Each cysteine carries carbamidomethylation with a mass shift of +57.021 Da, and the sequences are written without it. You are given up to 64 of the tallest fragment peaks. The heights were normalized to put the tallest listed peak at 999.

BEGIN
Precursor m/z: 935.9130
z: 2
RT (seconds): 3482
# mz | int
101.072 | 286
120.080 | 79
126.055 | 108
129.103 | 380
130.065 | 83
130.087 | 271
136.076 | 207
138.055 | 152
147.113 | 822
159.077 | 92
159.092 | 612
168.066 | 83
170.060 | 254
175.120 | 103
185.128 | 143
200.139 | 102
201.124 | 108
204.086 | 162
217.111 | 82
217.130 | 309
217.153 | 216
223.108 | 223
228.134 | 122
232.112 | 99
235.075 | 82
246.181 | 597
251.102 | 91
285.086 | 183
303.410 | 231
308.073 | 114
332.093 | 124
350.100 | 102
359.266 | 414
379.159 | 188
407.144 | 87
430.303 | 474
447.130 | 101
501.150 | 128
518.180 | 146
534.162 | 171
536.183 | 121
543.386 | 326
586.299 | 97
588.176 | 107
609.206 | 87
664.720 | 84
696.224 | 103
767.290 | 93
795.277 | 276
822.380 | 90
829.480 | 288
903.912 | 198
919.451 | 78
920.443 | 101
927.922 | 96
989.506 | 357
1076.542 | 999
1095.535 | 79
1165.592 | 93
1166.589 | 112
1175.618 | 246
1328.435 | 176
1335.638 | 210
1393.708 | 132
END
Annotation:
| m/z | ion |
|---|---|
| 147.113 | y1 +K |
| 246.181 | y2 +V |
| 359.266 | y3 +L |
| 430.303 | y4 +A |
| 543.386 | y5 +I |
| 829.480 | y8 +GND |
| 989.506 | y9 +C |
| 1076.542 | y10 +S |
| 1175.618 | y11 +V |
| 1335.638 | y12 +C |
| 536.183 | b4 |
| 795.277 | b6 +CV |
| 1328.435 | b11 |
| 129.103 | y1-H2O |
| 130.087 | y1-NH3 |
| 285.086 | b2-NH3 |
| 767.290 | a6 |
| 903.912 | prec-CH4SO++ |
| 185.128 | IA internal |
| 235.075 | SM[+15.9949] internal |
| 308.073 | M[+15.9949]C internal |
| 332.093 | N[+0.9840]SM[+15.9949]-H2O internal |
| 350.100 | N[+0.9840]SM[+15.9949] internal |
| 407.144 | M[+15.9949]CV internal |
| 447.130 | CGND internal |
| 159.092 | imm. W |
Match: WN[+0.9840]SM[+15.9949]CVSCGNDIALVK
Confidence: 0.99
Calculated mass: 1869.8059 Da
Error: +2.9 ppm
Share of listed intensity explained: 61%
Cleavages seen: 10 of 15
Observed mass: 1869.811 Da
Order taken from the database: W1-M4, G9-D11

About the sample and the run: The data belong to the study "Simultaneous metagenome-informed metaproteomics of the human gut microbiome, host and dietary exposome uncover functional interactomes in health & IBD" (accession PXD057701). Organisms in this study: Homo sapiens and Mus musculus. The peptides come from proteins digested with trypsin. Precursors were fragmented using HCD.